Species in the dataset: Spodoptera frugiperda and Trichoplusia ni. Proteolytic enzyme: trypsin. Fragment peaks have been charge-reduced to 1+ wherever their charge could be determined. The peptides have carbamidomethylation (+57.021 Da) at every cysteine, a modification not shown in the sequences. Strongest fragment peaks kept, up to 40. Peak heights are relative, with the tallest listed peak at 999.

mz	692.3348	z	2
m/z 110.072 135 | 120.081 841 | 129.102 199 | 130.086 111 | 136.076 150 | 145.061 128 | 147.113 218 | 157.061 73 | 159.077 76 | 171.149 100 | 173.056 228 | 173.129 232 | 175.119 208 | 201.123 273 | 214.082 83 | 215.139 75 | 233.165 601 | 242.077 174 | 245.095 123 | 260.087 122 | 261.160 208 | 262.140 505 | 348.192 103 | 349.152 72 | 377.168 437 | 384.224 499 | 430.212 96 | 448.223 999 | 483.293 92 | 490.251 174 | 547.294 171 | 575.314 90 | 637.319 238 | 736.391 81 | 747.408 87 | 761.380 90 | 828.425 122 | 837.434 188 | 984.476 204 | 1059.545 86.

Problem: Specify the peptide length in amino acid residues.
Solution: A total of 13 residues.

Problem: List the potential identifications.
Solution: DGSSSLTVFLN(deam)DK
ID confidence: high, 99%

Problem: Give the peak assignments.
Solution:
120.08 → Imm-F
129.10 → y1-H2O
130.09 → y1-NH3
145.06 → a2
147.11 → y1
173.06 → b2
242.08 → b3-H2O
260.09 → b3
262.14 → y2
348.19 → int(TVF)
377.17 → y3
490.25 → y4
637.32 → y5
736.39 → y6
837.43 → y7

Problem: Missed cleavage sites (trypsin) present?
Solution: There are none.

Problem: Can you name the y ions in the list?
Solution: y1, y2, y3, y4, y5, y6 and y7.

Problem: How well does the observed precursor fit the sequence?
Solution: The theoretical value, m/z 692.3355, yields a relative error of -1.1 ppm.

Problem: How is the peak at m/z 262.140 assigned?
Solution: The peak at m/z 262.140 belongs to y2, i.e. the last 2 residues (DK), charge 1+.